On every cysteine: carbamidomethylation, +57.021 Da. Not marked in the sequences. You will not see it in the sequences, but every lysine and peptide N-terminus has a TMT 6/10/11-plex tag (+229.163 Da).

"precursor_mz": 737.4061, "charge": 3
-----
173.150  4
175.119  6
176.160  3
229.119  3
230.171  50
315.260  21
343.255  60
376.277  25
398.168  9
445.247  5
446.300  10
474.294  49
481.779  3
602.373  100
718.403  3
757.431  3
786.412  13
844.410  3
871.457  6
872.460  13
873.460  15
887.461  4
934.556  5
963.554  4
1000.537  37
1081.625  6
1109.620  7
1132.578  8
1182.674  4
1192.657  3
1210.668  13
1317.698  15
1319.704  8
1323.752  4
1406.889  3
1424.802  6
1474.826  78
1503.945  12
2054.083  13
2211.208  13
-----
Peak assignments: 175.119 y1, 230.171 tag ion, 481.779 b4++, 786.412 y7, 887.461 y8, 1000.537 y9, 1081.625 a5, 1109.620 b5, 1182.674 a6, 1192.657 b6-H2O, 1210.668 b6, 1323.752 b7, 1424.802 b8
Peptide candidates: {"CKSQFTITPGSEQIR": "90%"}
Explained intensity: 24%; Cleavages seen: 6 of 14; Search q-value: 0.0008; From protein: Aconitate hydratase, mitochondrial (ACO2, Q99798); Residues: 410-424; Protein's organism: Homo sapiens; Residues whose order the peaks leave open: C1-Q4, P9-I14

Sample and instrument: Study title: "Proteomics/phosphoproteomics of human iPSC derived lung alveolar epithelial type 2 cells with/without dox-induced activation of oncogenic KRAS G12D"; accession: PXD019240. Species: Homo sapiens. The sample was digested using trypsin. MS instrument: Q Exactive HF-X. Where isotope peaks gave a fragment's charge, it was converted to its singly charged m/z.